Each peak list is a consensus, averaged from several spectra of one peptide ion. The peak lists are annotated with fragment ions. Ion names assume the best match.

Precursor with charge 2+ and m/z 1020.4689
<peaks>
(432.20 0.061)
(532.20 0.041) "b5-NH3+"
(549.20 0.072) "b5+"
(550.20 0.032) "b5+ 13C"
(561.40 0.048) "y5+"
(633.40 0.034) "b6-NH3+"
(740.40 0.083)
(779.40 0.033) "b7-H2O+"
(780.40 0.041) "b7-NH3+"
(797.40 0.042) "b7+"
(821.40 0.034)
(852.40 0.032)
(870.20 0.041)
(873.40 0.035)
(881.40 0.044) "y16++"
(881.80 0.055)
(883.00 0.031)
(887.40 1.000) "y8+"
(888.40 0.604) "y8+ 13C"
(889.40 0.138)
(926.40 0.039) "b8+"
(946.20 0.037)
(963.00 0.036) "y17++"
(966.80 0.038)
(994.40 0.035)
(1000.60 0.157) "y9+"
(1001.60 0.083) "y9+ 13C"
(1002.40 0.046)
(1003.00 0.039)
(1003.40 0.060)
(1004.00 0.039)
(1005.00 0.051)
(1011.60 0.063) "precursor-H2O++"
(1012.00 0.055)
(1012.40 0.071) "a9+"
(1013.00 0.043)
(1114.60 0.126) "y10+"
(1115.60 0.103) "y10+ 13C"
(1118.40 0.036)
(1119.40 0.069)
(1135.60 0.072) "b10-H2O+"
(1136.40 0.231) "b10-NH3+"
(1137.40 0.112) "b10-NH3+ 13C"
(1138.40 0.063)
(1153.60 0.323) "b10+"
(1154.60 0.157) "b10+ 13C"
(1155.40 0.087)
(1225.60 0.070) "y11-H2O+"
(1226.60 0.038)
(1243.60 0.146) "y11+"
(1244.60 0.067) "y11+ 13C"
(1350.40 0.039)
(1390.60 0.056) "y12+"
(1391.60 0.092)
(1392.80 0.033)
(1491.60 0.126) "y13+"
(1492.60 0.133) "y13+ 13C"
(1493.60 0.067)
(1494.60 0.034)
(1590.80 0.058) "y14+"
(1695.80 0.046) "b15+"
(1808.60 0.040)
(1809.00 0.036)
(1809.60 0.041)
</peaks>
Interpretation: DYGNVTFENLPNDESIGR
Match confidence: confident
Monoisotopic mass: 2038.9232 Da
Intensity explained: 72%
Bond coverage: 11 of 17
Residues whose order the peaks leave open: G3-N4, P11-D13, E14-S15, I16-R18

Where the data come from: Organism: Danio rerio. The fragmentation method was CID. Fragment tolerance: 0.5 m/z.